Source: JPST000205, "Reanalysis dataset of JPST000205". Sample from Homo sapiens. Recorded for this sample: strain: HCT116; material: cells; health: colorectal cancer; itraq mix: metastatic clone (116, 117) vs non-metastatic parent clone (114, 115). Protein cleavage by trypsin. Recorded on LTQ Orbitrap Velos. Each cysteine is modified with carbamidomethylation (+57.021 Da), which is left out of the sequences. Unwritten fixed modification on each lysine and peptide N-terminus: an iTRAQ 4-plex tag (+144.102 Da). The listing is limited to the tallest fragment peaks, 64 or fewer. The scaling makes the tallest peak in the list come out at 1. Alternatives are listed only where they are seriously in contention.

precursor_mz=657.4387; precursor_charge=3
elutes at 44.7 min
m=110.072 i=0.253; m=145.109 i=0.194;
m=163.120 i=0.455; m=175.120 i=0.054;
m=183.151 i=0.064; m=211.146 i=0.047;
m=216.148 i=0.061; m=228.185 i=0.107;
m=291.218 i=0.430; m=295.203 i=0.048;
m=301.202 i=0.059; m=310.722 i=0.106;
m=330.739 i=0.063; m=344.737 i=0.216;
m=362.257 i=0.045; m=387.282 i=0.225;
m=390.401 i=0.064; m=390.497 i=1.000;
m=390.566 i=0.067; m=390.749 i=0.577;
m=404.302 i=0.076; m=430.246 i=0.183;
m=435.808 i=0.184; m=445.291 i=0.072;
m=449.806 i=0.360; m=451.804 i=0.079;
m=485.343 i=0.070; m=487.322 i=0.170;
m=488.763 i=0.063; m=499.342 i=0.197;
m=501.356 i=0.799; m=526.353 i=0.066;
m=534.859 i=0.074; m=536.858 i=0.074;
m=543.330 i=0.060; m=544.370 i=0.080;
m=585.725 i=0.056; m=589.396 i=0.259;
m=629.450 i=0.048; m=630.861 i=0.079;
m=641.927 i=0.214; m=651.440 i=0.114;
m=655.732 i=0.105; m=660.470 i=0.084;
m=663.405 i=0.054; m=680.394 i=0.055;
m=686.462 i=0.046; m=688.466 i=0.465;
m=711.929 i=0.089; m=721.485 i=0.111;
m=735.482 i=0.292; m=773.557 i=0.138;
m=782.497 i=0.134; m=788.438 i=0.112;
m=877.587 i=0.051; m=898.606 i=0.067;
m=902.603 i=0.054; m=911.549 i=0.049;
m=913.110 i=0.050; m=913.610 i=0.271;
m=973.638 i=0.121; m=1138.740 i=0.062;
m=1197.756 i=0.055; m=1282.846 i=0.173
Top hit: ATKVPLVAEKPLK
P(correct): 90%
Mods: only the fixed ones; Chemical formula: C81[13C]12H164N20[15N]4O21; Calculated mass: 1969.2787 Da; Cleavages seen: 10 of 12; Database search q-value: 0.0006; Protein match: Glycine--tRNA ligase (GARS1, P41250); Taxon: Homo sapiens; Order not fixed by the main ion series: T2-K3, P5-L6
Annotation:
m=110.072 i=0.253 n/a; m=145.109 i=0.194 n/a;
m=163.120 i=0.455 n/a; m=175.120 i=0.054 n/a;
m=183.151 i=0.064 int(PL-CO); m=211.146 i=0.047 int(PL);
m=216.148 i=0.061 b1; m=228.185 i=0.107 n/a;
m=291.218 i=0.430 y1; m=295.203 i=0.048 b3++;
m=301.202 i=0.059 n/a; m=310.722 i=0.106 n/a;
m=330.739 i=0.063 n/a; m=344.737 i=0.216 b4++;
m=362.257 i=0.045 n/a; m=387.282 i=0.225 y4++;
m=390.401 i=0.064 n/a; m=390.497 i=1.000 n/a;
m=390.566 i=0.067 n/a; m=390.749 i=0.577 n/a;
m=404.302 i=0.076 y2; m=430.246 i=0.183 n/a;
m=435.808 i=0.184 n/a; m=445.291 i=0.072 n/a;
m=449.806 i=0.360 b6++; m=451.804 i=0.079 y5++;
m=485.343 i=0.070 n/a; m=487.322 i=0.170 y6++;
m=488.763 i=0.063 n/a; m=499.342 i=0.197 b7++;
m=501.356 i=0.799 y3; m=526.353 i=0.066 n/a;
m=534.859 i=0.074 b8++; m=536.858 i=0.074 y7++;
m=543.330 i=0.060 n/a; m=544.370 i=0.080 n/a;
m=585.725 i=0.056 y12+++; m=589.396 i=0.259 b3;
m=629.450 i=0.048 n/a; m=630.861 i=0.079 n/a;
m=641.927 i=0.214 y9++; m=651.440 i=0.114 parent-H2O+++;
m=655.732 i=0.105 n/a; m=660.470 i=0.084 a4;
m=663.405 i=0.054 n/a; m=680.394 i=0.055 n/a;
m=686.462 i=0.046 n/a; m=688.466 i=0.465 b4;
m=711.929 i=0.089 n/a; m=721.485 i=0.111 n/a;
m=735.482 i=0.292 b10++; m=773.557 i=0.138 y4;
m=782.497 i=0.134 int(PLVAEK); m=788.438 i=0.112 n/a;
m=877.587 i=0.051 n/a; m=898.606 i=0.067 b6;
m=902.603 i=0.054 y5; m=911.549 i=0.049 n/a;
m=913.110 i=0.050 n/a; m=913.610 i=0.271 n/a;
m=973.638 i=0.121 y6; m=1138.740 i=0.062 n/a;
m=1197.756 i=0.055 b9; m=1282.846 i=0.173 y9